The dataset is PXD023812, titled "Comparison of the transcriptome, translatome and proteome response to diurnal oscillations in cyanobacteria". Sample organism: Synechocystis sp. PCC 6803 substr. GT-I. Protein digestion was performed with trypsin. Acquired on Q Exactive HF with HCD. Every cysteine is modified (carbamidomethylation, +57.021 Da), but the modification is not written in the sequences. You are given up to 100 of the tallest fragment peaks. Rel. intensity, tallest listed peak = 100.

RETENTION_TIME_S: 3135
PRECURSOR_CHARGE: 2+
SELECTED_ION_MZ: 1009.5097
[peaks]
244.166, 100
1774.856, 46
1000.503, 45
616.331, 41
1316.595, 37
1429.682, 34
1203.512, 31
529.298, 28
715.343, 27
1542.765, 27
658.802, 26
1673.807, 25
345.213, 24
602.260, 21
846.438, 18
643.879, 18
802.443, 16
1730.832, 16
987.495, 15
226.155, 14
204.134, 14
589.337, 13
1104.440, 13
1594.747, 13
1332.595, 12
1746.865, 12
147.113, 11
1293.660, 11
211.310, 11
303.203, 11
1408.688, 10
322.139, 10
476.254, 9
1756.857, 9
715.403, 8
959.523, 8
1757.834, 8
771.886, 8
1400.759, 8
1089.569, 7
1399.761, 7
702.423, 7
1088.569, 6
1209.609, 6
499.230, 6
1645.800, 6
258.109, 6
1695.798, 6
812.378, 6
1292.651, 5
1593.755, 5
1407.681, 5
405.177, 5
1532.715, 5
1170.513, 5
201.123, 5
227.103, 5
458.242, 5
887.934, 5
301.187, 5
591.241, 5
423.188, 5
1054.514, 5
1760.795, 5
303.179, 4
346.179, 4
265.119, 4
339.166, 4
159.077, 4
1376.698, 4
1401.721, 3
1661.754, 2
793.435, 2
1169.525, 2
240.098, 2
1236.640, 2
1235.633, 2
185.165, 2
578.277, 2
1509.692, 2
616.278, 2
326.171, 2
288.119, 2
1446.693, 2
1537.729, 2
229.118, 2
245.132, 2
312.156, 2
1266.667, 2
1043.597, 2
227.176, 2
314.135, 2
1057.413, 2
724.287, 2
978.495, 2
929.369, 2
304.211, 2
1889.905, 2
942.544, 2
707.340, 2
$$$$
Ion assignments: 147.113 is y1 +K, 244.166 is y2 +P, 345.213 is y3 +T, 476.254 is y4 +M, 589.337 is y5 +L, 702.423 is y6 +I, 643.879 is y11(2+), 802.443 is y14(2+) +TTD, 1104.440 is b10, 1203.512 is b11 +V, 602.260 is b11(2+), 1316.595 is b12 +I, 658.802 is b12(2+), 1429.682 is b13 +I, 715.343 is b13(2+), 1542.765 is b14 +L, 771.886 is b14(2+), 1673.807 is b15 +M, 1774.856 is b16 +T, 887.934 is b16(2+), 226.155 is y2-H2O, 458.242 is y4-H2O, 793.435 is y14-H2O(2+), 1756.857 is b16-H2O, 1757.834 is b16-NH3, 1645.800 is a15, 1746.865 is a16, 1000.503 is prec-H2O(2+), 201.123 is int(EV-CO), 227.176 is int(II), 229.118 is int(EV), 245.132 is int(LM), 346.179 is int(LMT)
Top candidate: [Gln->pyro-Glu]-QSTDTTDRSEVIILMTPK [near certain, 99%]
Mods: cyclisation to pyroglutamate on the N-terminus | Molecular formula: C85H144N22O32S | Calculated mass: 2017.0038 Da | Mass error: +0.5 ppm | Protein match: General secretion pathway protein D (gspD, P74189) | Location: 733-750 | Protein's organism: Synechocystis sp. | Measured neutral mass: 2017.005 Da